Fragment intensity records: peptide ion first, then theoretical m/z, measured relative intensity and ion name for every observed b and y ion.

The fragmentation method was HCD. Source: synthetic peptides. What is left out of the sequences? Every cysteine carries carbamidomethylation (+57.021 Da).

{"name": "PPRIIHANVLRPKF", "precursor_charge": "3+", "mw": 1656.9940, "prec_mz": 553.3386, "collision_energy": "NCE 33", "peakList": [[166.0863,44,"y1"],[351.2139,3,"b3"],[357.7241,100,"b6++"],[380.2474,3,"y6++"],[391.2340,8,"y3"],[393.2427,50,"b7++"],[437.2689,3,"y7++"],[450.2641,57,"b8++"],[464.2980,6,"b4"],[472.7874,17,"y8++"],[499.7983,17,"b9++"],[541.3169,13,"y9++"],[547.3351,20,"y4"],[577.3820,30,"b5"],[634.3909,10,"b11++"],[660.4191,41,"y5"],[714.4410,22,"b6"],[746.9648,21,"b13++"],[759.4875,23,"y6"],[780.9779,58,"y13++"],[873.5305,57,"y7"],[944.5676,45,"y8"]]}

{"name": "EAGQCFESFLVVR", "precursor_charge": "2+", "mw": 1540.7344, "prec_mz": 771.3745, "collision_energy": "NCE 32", "peakList": [[175.1190,35,"y1"],[201.0870,13,"b2"],[258.1085,3,"b3"],[274.1874,41,"y2"],[373.2558,40,"y3"],[386.1670,9,"b4"],[486.3398,31,"y4"],[546.1977,4,"b5"],[578.7946,5,"y9++"],[633.4083,29,"y5"],[693.2661,2,"b6"],[720.4403,87,"y6"],[849.4828,90,"y7"],[996.5513,97,"y8"],[1156.5819,100,"y9"],[1284.6405,4,"y10"],[1341.6620,14,"y11"]]}

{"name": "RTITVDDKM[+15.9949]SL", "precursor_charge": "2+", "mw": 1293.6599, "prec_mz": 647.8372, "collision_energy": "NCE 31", "peakList": [[132.1019,2,"y1"],[219.1339,9,"y2"],[258.1561,2,"b2"],[366.1693,25,"y3"],[371.2401,9,"b3"],[465.2562,4,"b8++"],[472.2878,9,"b4"],[494.2643,7,"y4"],[538.7739,24,"b9++"],[571.3562,23,"b5"],[582.2899,32,"b10++"],[609.2913,12,"y5"],[686.3832,48,"b6"],[724.3182,4,"y6"],[801.4101,48,"b7"],[929.5051,100,"b8"],[1076.5405,2,"b9"]]}

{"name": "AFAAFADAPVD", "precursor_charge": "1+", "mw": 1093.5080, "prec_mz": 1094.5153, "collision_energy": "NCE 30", "peakList": [[219.1128,34,"b2"],[290.1499,100,"b3"],[330.1660,87,"y3"],[361.1870,90,"b4"],[401.2031,28,"y4"],[508.2554,29,"b5"],[579.2925,21,"b6"],[694.3195,35,"b7"],[765.3566,11,"b8"],[862.4094,6,"b9"]]}

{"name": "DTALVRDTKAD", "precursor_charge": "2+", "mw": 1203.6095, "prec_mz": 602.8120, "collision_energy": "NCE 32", "peakList": [[134.0448,9,"y1"],[205.0819,31,"y2"],[217.0819,34,"b2"],[288.1190,40,"b3"],[333.1768,12,"y3"],[401.2031,19,"b4"],[402.7141,1,"y7++"],[434.2245,27,"y4"],[459.2562,12,"y8++"],[494.7747,29,"y9++"],[500.2715,5,"b5"],[500.7747,5,"b9++"],[536.2933,100,"b10++"],[545.2986,43,"y10++"],[549.2515,3,"y5"],[656.3726,14,"b6"],[705.3526,21,"y6"],[771.3995,49,"b7"],[804.4210,38,"y7"],[872.4472,29,"b8"],[917.5051,29,"y8"],[988.5422,30,"y9"],[1000.5422,32,"b9"]]}

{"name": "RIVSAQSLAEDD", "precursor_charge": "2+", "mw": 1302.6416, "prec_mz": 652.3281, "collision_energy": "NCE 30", "peakList": [[134.0448,46,"y1"],[249.0717,98,"y2"],[270.1924,4,"b2"],[328.1979,10,"b6++"],[369.2609,22,"b3"],[371.7140,29,"b7++"],[378.1143,19,"y3"],[428.2560,13,"b8++"],[449.1514,21,"y4"],[456.2929,10,"b4"],[463.7745,18,"b9++"],[527.3300,17,"b5"],[562.2355,8,"y5"],[649.2675,4,"y6"],[655.3886,59,"b6"],[742.4206,77,"b7"],[855.5047,100,"b8"],[926.5418,90,"b9"],[1055.5844,57,"b10"],[1170.6113,2,"b11"]]}

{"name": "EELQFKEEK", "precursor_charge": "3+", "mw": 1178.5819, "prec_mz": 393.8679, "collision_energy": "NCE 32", "peakList": [[147.1128,100,"y1"],[259.0925,7,"b2"],[267.1501,15,"y4++"],[276.1554,43,"y2"],[340.6843,48,"y5++"],[404.7136,12,"y6++"],[405.1980,60,"y3"],[461.2556,16,"y7++"],[500.2351,1,"b4"],[517.2455,13,"b8++"],[533.2930,63,"y4"],[680.3614,79,"y5"],[775.3985,3,"b6"],[808.4199,13,"y6"]]}

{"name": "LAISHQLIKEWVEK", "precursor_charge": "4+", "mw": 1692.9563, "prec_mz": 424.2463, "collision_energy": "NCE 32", "peakList": [[147.1128,84,"y1"],[185.1284,61,"b2"],[276.1554,30,"y2"],[375.2238,28,"y3"],[409.7240,17,"y6++"],[437.2469,33,"y10+++"],[503.9523,20,"y12+++"],[561.3031,45,"y4"],[650.3621,28,"b6"],[655.3668,28,"y10++"],[690.3457,54,"y5"],[698.8828,100,"y11++"],[763.4461,16,"b7"],[818.4407,48,"y6"],[931.5247,26,"y7"],[1044.6088,30,"y8"]]}

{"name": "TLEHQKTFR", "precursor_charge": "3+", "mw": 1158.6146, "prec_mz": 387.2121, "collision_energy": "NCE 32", "peakList": [[175.1190,42,"y1"],[215.1390,15,"b2"],[322.1874,19,"y2"],[340.1979,3,"y5++"],[408.7274,75,"y6++"],[423.2350,52,"y3"],[473.2487,19,"y7++"],[529.7907,19,"y8++"],[551.3300,64,"y4"],[679.3886,100,"y5"],[816.4475,15,"y6"],[945.4901,2,"y7"]]}

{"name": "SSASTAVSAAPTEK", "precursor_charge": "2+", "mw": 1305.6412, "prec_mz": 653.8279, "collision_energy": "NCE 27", "peakList": [[147.1128,2,"y1"],[175.0713,9,"b2"],[246.1084,12,"b3"],[276.1554,2,"y2"],[333.1405,10,"b4"],[377.2031,2,"y3"],[434.1881,4,"b5"],[474.2558,59,"y4"],[487.7613,1,"y10++"],[505.2253,15,"b6"],[545.2930,28,"y5"],[604.2937,9,"b7"],[616.3301,26,"y6"],[691.3257,3,"b8"],[703.3621,100,"y7"],[762.3629,2,"b9"],[802.4305,75,"y8"],[833.4000,4,"b10"],[873.4677,47,"y9"],[974.5153,27,"y10"],[1061.5474,23,"y11"],[1132.5845,7,"y12"]]}